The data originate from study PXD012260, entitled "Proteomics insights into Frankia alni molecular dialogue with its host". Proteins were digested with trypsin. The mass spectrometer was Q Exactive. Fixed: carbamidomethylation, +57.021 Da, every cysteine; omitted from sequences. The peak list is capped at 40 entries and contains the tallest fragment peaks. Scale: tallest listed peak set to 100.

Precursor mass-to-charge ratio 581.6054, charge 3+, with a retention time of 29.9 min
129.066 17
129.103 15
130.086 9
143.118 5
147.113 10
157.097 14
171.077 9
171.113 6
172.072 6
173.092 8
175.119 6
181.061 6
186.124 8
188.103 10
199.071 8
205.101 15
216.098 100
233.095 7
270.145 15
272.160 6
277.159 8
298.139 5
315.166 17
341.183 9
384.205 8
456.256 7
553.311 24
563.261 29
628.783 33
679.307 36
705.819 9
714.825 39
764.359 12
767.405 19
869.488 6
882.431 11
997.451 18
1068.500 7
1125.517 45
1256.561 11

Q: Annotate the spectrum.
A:
  147.11 y1+ +K
  767.41 y6+
  384.21 y6++
  882.43 y7+ +D
  997.45 y8+ +D
  1068.50 y9+ +A
  1125.52 y10+ +G
  563.26 y10++
  1256.56 y11+ +M
  628.78 y11++
  679.31 y12++ +T
  714.83 y13++ +A
  764.36 y14++ +V
  216.10 b2+ +TN
  315.17 b3+ +V
  129.10 y1-H2O+
  130.09 y1-NH3+
  705.82 y13-H2O++
  199.07 b2-NH3+
  298.14 b3-NH3+
  188.10 a2+
  129.07 internal GA
  143.12 internal VA-CO
  171.11 internal VA
  173.09 internal AT
  205.10 internal TM-CO
  233.10 internal TM
  272.16 internal VAT

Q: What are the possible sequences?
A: TNVATMGADDFRSTEK [secure, 99%]